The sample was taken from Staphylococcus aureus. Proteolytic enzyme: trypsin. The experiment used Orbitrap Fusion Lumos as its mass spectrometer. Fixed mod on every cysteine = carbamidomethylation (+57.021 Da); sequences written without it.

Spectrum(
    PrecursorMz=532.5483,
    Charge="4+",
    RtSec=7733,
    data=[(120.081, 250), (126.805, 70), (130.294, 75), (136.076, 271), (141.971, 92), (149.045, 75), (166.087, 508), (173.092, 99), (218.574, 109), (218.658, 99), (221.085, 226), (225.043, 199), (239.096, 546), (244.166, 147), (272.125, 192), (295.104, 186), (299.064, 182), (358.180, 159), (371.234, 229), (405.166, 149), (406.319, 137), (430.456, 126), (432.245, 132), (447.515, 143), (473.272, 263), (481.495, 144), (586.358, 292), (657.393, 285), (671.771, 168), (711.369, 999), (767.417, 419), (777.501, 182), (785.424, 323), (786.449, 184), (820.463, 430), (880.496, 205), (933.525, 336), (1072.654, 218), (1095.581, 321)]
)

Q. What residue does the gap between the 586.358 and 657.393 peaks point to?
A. A residue mass of 71.037, that of alanine (A), matches the observed gap of 71.035.

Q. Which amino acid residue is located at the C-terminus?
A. Lysine, K.

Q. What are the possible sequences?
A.
1. KLEPQDIAEAVLYALTQPK - confident

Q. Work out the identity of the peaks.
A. 711.369 b6; 820.463 y7; 1095.581 b10; 586.358 y5; 657.393 y6; 136.076 immonium Y; 473.272 y4; 371.234 b3; 272.125 internal AEA; 244.166 y2